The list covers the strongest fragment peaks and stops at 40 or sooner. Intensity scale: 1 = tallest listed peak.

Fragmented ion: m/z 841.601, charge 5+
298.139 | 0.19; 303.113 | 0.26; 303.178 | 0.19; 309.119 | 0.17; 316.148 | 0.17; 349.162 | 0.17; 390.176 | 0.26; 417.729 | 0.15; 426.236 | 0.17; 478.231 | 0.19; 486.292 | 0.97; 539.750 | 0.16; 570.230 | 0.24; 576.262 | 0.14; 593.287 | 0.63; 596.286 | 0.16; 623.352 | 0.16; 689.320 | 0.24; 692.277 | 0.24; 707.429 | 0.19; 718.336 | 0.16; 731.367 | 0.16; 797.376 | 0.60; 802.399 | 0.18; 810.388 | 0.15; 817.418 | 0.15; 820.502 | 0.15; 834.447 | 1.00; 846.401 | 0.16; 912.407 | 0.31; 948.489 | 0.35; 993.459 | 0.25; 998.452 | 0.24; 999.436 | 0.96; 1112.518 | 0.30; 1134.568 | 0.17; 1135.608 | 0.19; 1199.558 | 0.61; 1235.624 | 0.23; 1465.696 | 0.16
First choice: FNQC[Carbamidomethyl]QLDTIN[Deamidated]ALEPDHRVESEAGLTETWNPNHPELK
Confidence: very weak, 15%
Lower-ranked matches: FNQC[Carbamidomethyl]Q[Deamidated]LDTINALEPDHRVESEAGLTETWNPNHPELK (very weak, 10%); FNQC[Carbamidomethyl]QLDTINALEPDHR[Deamidated]VESEAGLTETWNPNHPELK (very weak, 5%); FNQC[Carbamidomethyl]QLDTINALEPDHRVESEAGLTETWNPNHPELK with an M+1 precursor (very weak, 5%); none of these (moderate, 65%)
Neutral mass: 4202.969 Da
Fragment matches, assuming the first:
486.29,y4
623.35,y5
834.45,y7
417.73,y7++
948.49,y8
1134.57,y9
1235.62,y10
1465.70,y12
390.18,b3
718.34,b18+++
303.18,y5-H2O++
817.42,y7-NH3
298.14,internal VES-H2O
316.15,internal VES
349.16,internal PNH

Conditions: Peptides were produced with trypsin as the protease. Frag. method: HCD.